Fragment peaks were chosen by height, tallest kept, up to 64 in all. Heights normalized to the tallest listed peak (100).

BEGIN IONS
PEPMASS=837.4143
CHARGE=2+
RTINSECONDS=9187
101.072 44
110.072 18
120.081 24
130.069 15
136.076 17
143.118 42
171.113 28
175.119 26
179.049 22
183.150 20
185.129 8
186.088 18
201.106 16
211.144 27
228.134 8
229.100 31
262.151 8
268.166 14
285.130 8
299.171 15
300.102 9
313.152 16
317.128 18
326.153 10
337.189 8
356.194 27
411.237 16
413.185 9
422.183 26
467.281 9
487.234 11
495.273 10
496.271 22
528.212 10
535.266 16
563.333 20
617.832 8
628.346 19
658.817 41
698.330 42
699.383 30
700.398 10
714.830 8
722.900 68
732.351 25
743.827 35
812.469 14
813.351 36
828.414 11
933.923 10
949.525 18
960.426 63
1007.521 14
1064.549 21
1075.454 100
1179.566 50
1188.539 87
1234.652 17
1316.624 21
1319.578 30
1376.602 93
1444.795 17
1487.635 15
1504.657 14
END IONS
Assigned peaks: y1 = 175.119, y4 = 563.333, y8 = 1007.521, y10 = 1179.566, y11 = 1316.624, y11^2 = 658.817, y12^2 = 732.351, b2 = 211.144, b4 = 495.273, a2 = 183.150, a4 = 467.281, prec-H2O^2 = 828.414, imm Q = 101.072, imm H = 110.072, imm F = 120.081
Top candidate: PLFHGDSEIDQLFR - 0.85; alternatively something else - 0.15
Modifications: none | Monoisotopic mass: 1672.8209 Da | Precursor mass error: -4.1 ppm | Intensity explained: 23%

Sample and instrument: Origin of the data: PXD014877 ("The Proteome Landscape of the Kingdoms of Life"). Sample details: organism: Gallus gallus; fraction: high-pH fraction 7. Digestion enzyme: trypsin. Precursors were fragmented using HCD; instrument: Q Exactive.